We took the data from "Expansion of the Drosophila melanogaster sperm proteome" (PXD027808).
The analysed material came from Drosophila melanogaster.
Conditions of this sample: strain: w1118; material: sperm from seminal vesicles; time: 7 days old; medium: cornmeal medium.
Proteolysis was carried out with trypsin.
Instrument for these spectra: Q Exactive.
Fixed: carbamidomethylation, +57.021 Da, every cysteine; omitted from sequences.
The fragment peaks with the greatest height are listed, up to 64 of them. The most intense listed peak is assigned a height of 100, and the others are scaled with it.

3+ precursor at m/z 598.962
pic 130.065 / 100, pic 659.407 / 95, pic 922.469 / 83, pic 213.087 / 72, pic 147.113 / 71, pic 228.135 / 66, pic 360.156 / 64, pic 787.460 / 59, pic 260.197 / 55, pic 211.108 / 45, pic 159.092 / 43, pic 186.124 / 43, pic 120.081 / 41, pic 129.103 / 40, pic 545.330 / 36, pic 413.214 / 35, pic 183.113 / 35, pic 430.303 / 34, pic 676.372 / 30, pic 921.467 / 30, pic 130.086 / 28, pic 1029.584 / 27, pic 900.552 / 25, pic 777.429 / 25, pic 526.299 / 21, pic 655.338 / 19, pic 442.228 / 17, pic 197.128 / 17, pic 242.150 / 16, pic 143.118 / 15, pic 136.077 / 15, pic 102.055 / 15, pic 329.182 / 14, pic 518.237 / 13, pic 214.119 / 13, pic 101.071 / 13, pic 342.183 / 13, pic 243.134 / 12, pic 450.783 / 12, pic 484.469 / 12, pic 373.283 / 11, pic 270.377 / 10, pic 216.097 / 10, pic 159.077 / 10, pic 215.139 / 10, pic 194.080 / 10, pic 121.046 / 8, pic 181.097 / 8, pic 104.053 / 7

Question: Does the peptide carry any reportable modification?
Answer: No modifications to list.

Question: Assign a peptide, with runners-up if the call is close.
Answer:
* LNPDFWTGSTMDGILK (0.99)

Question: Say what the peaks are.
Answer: y(1) (147.113), b(2) (228.135), int PDF (360.156), y(2) (260.197), b(2)-NH3 (211.108), immonium W (159.092), immonium F (120.081), y(1)-H2O (129.103), y(5) (545.330), y(4) (430.303), y(6) (676.372), y(9) (921.467), y(1)-NH3 (130.086), y(7) (777.429), y(3) (373.283), immonium M (104.053)
Likely also present: NVQALEIELQSQLALK [z=3] - b(2) (214.119), b(4) (413.214), b(5) (526.299), b(6) (655.338), y(6) (659.407), y(8) (900.552)